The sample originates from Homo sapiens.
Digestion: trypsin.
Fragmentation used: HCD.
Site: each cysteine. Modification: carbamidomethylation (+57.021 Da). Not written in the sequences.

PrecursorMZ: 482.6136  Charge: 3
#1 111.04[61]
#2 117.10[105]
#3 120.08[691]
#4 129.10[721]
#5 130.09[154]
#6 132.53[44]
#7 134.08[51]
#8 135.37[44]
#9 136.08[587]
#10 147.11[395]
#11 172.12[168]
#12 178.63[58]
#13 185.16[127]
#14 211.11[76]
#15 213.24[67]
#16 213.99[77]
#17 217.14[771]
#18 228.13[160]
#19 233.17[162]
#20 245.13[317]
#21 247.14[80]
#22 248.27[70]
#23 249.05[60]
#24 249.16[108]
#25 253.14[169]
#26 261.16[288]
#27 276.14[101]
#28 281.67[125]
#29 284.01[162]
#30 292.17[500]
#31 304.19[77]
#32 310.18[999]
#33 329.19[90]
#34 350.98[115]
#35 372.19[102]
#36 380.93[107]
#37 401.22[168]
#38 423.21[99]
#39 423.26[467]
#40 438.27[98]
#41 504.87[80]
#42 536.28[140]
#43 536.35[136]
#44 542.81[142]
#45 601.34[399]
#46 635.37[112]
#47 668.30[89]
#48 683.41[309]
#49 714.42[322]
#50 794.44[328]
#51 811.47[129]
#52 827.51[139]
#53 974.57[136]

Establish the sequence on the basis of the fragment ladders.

Precursor m/z 482.6136, charge 3+, neutral mass 1444.819 Da.

y ions read from the C-terminal end; the starting point is water plus a proton (19.018):
y1 147.11: +128.09 = K
y2 310.18: +163.07 = Y
y3 438.27: +128.09 = K
y4 601.34: +163.07 = Y
y5 714.42: +113.08 = L/I
y6 827.51: +113.09 = L/I
y7 974.57: +147.06 = F
Delta (MH+ - last y): 471.26 = a stretch of undetermined residues

The steps fix [471.26]FLLYKYK, where a mass stands for residues that they leave open. Mass does not tell L from I, so L stands for either.

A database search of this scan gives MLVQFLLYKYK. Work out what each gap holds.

471.26: MLVQ, 471.252 by calculation
The peptide's calculated mass is 1444.815 Da.

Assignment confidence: 0.99
Assignments:
  310.18 y2
  217.14 a2
  129.10 y1-18
  120.08 imm F
  136.08 imm Y
  292.17 y2-18
  601.34 y4
  147.11 y1
  714.42 y5
  245.13 b2
  261.16 internal FL
  233.17 internal FL-28
  228.13 internal VQ
  130.09 y1-17
  827.51 y6
  974.57 y7
  276.14 internal QF
  438.27 y3